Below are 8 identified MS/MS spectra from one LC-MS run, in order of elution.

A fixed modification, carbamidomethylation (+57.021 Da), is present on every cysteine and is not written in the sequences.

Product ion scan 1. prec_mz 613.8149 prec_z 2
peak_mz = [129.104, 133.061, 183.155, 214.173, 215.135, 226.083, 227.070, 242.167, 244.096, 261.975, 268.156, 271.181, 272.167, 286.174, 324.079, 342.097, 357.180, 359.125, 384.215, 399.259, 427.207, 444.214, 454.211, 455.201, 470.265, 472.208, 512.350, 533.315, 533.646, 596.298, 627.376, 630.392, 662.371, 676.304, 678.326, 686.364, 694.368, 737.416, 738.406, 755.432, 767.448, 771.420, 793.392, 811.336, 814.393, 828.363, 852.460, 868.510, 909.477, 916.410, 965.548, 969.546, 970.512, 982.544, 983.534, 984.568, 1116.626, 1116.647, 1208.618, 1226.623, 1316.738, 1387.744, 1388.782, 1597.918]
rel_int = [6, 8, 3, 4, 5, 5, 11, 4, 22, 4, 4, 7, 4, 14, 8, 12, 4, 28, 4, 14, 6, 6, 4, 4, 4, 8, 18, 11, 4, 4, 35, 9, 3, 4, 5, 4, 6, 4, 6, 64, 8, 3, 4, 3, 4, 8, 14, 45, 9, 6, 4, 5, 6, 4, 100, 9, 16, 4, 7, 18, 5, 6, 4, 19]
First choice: NEDLSHSLRR (fairly high)
Molecular formula: C49H83N19O18 | Backbone bonds with an ion: 3 of 9 | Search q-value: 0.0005
Ion assignments:
b2-H2O	226.083
b2-NH3	227.070
b2	244.096
b3-NH3	342.097
b3	359.125
a4	444.214
b4	472.208
y6-H2O	737.416
y6-NH3	738.406
y6	755.432
y7	868.510
y8-H2O	965.548
y8	983.534

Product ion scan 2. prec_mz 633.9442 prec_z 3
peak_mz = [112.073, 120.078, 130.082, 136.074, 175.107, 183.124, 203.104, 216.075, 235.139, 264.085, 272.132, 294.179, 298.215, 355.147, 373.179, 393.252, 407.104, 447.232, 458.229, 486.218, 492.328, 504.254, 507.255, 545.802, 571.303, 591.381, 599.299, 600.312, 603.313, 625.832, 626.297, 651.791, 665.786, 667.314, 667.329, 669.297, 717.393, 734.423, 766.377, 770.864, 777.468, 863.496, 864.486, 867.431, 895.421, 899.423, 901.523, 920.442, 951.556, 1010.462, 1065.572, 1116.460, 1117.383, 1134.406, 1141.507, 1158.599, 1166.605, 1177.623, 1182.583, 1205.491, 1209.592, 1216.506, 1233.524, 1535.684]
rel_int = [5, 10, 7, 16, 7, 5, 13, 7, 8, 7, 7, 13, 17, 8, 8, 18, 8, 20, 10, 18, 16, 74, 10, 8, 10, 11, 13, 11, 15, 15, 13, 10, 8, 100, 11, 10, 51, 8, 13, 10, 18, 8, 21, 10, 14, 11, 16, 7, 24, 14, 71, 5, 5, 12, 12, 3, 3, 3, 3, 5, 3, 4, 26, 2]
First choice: AGDEIICMDEVYGGTNR (high)
Molecular formula: C77H122N22O30S2 | Backbone bonds with an ion: 9 of 16 | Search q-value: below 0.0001
Ion assignments:
immonium Y	136.074
y2-NH3	272.132
y3-NH3	373.179
int CMD	407.104
y4	447.232
b5	486.218
y5	504.254
b6	599.299
y6	667.314
y7	766.377
y8	895.421
y9	1010.462
y10	1141.507
b11	1233.524

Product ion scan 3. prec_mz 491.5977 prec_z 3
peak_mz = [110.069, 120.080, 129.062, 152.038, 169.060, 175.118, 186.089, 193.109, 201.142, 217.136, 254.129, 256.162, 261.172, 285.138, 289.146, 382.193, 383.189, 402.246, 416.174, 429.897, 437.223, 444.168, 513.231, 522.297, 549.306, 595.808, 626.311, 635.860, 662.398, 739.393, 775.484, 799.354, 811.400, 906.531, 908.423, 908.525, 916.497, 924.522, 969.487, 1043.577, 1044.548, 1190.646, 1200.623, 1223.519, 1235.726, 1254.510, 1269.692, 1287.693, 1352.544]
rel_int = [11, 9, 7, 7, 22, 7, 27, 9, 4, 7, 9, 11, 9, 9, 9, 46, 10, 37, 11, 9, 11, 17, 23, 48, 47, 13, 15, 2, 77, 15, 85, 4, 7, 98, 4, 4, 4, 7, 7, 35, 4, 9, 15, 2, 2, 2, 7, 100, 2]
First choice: GQPFHMILFLNR (high)
Molecular formula: C69H105N19O15S | Backbone bonds with an ion: 9 of 11 | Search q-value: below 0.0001
Ion assignments:
immonium H	110.069
immonium F	120.080
b2-NH3	169.060
y1	175.118
b2	186.089
y3-NH3++	193.109
int HMI	382.193
y3	402.246
int FHM	416.174
int PFHM	513.231
y8++	522.297
y4	549.306
int PFHMI	626.311
y5	662.398
int PFHMIL	739.393
y6	775.484
b7	811.400
y7	906.531
y8	1043.577
y9	1190.646
y10	1287.693

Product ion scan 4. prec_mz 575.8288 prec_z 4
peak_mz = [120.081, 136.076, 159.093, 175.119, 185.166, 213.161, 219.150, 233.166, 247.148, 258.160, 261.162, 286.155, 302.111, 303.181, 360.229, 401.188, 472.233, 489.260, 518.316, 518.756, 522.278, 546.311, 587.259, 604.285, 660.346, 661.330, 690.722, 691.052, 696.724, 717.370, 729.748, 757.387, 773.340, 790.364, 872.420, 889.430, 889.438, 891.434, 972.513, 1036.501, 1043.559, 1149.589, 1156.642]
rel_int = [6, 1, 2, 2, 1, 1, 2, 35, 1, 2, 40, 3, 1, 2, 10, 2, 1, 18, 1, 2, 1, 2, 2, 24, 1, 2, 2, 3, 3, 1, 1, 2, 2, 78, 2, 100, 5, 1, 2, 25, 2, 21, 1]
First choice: LVQTKAILNYIASKYNLYGK (fairly high)
Molecular formula: C108H174N26O29 | Backbone bonds with an ion: 8 of 19 | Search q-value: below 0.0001
Ion assignments:
immonium Y	136.076
a2	185.166
b2	213.161
y9++	522.278
y11++	660.346
y18+++	696.724
y12++	717.370
y19+++	729.748
y6	757.387
y8	972.513
y9	1043.559
y10	1156.642

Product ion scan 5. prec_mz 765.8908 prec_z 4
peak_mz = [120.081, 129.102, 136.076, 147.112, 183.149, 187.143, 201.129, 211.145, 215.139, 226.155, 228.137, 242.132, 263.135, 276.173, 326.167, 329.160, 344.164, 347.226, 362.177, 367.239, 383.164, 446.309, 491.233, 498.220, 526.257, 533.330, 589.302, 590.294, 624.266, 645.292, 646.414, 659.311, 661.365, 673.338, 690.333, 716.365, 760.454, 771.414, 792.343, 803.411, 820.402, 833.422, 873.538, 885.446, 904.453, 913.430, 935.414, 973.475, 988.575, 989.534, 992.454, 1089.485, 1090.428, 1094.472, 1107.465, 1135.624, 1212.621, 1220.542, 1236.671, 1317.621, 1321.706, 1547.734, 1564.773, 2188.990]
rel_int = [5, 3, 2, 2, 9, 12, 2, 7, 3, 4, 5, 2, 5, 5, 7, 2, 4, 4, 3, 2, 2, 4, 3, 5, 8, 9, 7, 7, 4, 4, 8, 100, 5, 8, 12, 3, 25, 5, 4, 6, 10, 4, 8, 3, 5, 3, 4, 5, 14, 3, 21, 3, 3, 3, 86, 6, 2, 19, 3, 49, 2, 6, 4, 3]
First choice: QDPKPLPYLCHSQPYTFDINLSVSLK (fairly high)
Molecular formula: C140H214N34O41S | Backbone bonds with an ion: 11 of 25 | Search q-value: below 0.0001
Ion assignments:
immonium F	120.081
y1-H2O	129.102
immonium Y	136.076
y1	147.112
y4-NH3++	215.139
y3	347.226
y5	533.330
y6	646.414
b6-H2O	661.365
y7	760.454
y8	873.538
y9	988.575
y10	1135.624
b10	1212.621
y11	1236.671
b13-NH3	1547.734
b13	1564.773

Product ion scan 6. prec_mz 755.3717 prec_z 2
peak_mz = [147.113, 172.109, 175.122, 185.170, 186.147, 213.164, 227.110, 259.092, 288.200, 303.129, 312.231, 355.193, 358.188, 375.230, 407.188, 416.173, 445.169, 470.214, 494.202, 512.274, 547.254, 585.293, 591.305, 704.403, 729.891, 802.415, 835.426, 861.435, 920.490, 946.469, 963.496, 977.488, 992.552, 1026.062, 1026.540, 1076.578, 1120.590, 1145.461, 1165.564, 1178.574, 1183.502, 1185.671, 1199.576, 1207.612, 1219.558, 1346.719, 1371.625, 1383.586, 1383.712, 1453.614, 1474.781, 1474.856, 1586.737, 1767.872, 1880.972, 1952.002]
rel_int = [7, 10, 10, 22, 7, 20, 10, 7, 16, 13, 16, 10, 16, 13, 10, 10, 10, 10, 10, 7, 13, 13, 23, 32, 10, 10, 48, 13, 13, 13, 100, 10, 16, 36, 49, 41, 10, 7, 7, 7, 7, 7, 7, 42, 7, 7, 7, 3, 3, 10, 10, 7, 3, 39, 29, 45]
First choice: SSQMLQMLESSLR (high)
Molecular formula: C61H108N18O22S2 | Backbone bonds with an ion: 9 of 12 | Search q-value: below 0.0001
Ion assignments:
y1	175.122
y2	288.200
b3	303.129
y3	375.230
b5	547.254
y5	591.305
y6	704.403
y7	835.426
y8-NH3	946.469
y8	963.496
y9	1076.578
y10	1207.612

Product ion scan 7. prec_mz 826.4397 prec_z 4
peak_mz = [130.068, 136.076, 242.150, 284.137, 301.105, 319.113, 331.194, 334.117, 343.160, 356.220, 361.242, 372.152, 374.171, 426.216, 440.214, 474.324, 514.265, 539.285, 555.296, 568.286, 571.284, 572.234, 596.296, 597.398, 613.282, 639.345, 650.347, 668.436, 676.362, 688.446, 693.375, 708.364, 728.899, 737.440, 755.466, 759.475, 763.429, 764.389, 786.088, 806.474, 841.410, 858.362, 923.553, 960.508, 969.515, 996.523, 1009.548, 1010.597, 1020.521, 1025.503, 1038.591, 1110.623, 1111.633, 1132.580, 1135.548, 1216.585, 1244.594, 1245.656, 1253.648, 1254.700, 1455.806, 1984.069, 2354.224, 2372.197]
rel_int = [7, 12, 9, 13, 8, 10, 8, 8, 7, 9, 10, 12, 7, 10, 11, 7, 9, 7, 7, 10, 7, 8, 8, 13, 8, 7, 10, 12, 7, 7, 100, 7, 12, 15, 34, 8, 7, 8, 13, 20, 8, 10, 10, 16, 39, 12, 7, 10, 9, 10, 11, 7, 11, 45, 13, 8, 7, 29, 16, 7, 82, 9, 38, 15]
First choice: KIEILASPWSQLCSAYPILYYLPGIHNR (fairly high)
Molecular formula: C155H236N38O40S | Backbone bonds with an ion: 11 of 27 | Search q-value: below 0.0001
Ion assignments:
immonium Y	136.076
int QL	242.150
int PW	284.137
y3	426.216
int LYY	440.214
b5	597.398
int PILYY	650.347
b6	668.436
y6-NH3	676.362
y6	693.375
b7-H2O	737.440
b7	755.466
int PILYYL	763.429
y7	806.474
y8	969.515
a9	1010.597
b18-H2O++	1020.521
b9	1038.591
y9	1132.580
y10	1245.656
y12	1455.806

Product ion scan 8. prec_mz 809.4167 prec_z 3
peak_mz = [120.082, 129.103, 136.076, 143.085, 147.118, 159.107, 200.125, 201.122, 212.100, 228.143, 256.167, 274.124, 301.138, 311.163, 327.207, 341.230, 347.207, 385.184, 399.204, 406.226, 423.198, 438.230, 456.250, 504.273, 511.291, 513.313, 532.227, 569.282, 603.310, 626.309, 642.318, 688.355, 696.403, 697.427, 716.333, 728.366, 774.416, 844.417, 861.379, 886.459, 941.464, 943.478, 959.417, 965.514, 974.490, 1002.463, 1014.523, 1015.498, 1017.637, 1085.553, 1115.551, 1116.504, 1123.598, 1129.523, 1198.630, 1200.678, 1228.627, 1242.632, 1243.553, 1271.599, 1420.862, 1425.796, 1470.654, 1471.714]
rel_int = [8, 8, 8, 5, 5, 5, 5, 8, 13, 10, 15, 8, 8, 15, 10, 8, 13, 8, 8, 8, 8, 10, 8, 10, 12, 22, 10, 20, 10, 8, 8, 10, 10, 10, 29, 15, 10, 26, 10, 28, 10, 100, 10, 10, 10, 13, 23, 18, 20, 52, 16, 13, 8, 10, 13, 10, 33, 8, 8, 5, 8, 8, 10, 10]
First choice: GVVAEFDSPVNLIAAGGIFYGMAK (high)
Molecular formula: C112H172N26O32S | Backbone bonds with an ion: 12 of 23 | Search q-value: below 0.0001
Ion assignments:
immonium F	120.082
a2	129.103
immonium Y	136.076
y2-NH3	201.122
b3	256.167
b4	327.207
b5-H2O	438.230
b5	456.250
y5	569.282
b6	603.310
y6	716.333
y8	886.459
y9	943.478
y10	1014.523
y11	1085.553
b11	1115.551
y12	1198.630
b12	1228.627

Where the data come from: For digestion, trypsin was used.